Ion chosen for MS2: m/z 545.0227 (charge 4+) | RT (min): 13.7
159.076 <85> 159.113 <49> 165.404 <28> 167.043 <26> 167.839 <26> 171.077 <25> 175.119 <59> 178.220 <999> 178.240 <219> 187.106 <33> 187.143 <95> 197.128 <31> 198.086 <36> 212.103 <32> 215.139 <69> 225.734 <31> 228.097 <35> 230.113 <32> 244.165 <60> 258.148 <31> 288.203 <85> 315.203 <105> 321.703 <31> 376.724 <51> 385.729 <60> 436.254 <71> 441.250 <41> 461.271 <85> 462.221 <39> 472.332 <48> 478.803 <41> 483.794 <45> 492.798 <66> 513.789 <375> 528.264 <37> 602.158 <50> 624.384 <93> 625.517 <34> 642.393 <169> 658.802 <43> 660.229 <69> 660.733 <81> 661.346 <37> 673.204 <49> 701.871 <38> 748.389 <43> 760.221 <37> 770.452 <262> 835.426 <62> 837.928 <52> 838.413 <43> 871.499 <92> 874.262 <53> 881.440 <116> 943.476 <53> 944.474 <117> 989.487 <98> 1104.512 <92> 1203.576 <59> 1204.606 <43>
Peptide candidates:
- VSTGASSNAAKVDGPSSAEGKEK - 0.99
Mods: none
Calculated monoisotopic mass: 2176.0608 Da
Share of listed intensity explained: 16%
Backbone bonds with an ion: 11 of 22
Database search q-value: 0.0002
Observed mass: 2176.062 Da
Residues the ladder does not order: V1-S2, T3-A5, S7-A9, A10-K11, G14-P15, A18-E19, G20-K23
Fragment assignments: 159.11 -> a2 | 187.11 -> b2 | 258.15 -> y2-H2O | 461.27 -> y4 | 661.35 -> y6 | 701.87 -> y14++ | 748.39 -> y7 | 835.43 -> y8 | 837.93 -> y17++ | 881.44 -> y18++ | 989.49 -> y10 | 1104.51 -> y11 | 1203.58 -> y12

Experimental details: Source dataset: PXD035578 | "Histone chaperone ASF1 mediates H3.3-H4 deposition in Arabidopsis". Taxon: Arabidopsis thaliana. The sample: strain: Col-0; method: IP-MS, 140 min gradient, Orbitrap. Peptides were produced with trypsin as the protease. Note that fragmentation was by HCD.